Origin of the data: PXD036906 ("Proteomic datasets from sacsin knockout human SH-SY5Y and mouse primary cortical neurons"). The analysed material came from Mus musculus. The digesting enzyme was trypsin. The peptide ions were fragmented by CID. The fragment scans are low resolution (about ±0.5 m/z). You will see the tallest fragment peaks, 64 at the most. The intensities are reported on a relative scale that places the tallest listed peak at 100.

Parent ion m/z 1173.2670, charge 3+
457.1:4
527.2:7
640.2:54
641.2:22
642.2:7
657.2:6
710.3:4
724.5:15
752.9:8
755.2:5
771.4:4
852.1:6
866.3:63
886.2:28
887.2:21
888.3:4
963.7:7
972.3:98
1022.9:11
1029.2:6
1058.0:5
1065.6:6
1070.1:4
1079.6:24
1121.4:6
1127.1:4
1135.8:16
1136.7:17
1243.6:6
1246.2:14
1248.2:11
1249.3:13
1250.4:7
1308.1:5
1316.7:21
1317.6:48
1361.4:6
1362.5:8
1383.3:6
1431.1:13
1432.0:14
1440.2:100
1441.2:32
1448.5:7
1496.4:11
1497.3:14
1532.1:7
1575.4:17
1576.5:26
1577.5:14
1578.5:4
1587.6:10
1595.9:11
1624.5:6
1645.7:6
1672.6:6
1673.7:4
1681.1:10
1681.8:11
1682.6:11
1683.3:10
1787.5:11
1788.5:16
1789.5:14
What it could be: {"(+229.16)-VQAENDFGK(+229.16)GPEPDTIIGYSGEDLPSAPR": 0.99}
Precursor error: +0.4 ppm
Protein: Neurofascin (Nfasc, Q810U3)
Taxon: Mus musculus
Order taken from the database: V1-Q2, A3-E4, F7-K9, P11-E12, P13-D14, G18-G21, P25-R29
Ion assignments: 457.1 -> b2, 527.2 -> y5, 640.2 -> y6, 641.2 -> y6 isotope, 657.2 -> b4, 724.5 -> b9 2+, 752.9 -> b10 2+, 755.2 -> y7, 771.4 -> b5, 866.3 -> b12 2+ or y8-H2O, 886.2 -> b6, 972.3 -> b14 2+, 1022.9 -> b15 2+, 1070.1 -> b16-H2O 2+, 1135.8 -> b17 2+, 1248.2 -> y12, 1316.7 -> y23 2+, 1317.6 -> b21 2+, 1361.4 -> y13, 1440.2 -> b23 2+, 1496.4 -> b24 2+, 1575.4 -> y15, 1787.5 -> y17